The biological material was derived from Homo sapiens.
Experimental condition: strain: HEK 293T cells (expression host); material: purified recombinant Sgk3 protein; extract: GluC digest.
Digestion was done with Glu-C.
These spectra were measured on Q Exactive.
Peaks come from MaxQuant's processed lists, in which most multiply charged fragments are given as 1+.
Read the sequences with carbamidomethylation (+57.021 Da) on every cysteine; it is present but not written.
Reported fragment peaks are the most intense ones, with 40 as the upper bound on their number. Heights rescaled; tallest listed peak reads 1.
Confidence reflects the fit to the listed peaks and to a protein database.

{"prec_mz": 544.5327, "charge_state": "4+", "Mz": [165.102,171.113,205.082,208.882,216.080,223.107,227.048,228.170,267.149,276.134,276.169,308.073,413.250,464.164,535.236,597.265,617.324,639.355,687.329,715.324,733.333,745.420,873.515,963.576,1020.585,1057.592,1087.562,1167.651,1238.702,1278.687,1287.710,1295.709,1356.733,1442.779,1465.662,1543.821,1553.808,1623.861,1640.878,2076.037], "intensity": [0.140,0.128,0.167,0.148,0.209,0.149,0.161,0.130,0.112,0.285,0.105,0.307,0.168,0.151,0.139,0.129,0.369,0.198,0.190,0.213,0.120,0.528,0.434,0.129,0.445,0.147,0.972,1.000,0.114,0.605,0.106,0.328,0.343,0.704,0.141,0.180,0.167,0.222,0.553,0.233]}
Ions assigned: 205.082 [y2 +GE]; 617.324 [y6]; 745.420 [y7 +K]; 873.515 [y8 +K]; 1020.585 [y9 +F]; 1167.651 [y10 +F]; 1295.709 [y11 +Q]; 1442.779 [y12 +F]; 1543.821 [y13 +T]; 1640.878 [y14 +P]; 2076.037 [y17 +KCM[Oxidation]]; 228.170 [b2 +VK]; 535.236 [b4 +CM[Oxidation]]; 733.333 [b6 +PT]; 1278.687 [y11-17]; 639.355 [y11-18(2+)]; 1623.861 [y14-17]; 715.324 [b6-18]; 276.134 [internal FQ]; 276.169 [internal FK]; 308.073 [internal CM[Oxidation]]; 413.250 [internal GQKV]
Best match: VKCM[Oxidation]PTFQFFKKGQKVGE [99%]
Chemical formula: C99H155N25O26S2; Precursor mass error: +0.0 ppm; Explained intensity: 67%; Cleavages seen: 12 of 17; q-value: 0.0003; Precursor neutral mass: 2174.102 Da; Stretches of unproven order: C3-M4, G13-V16, G17-E18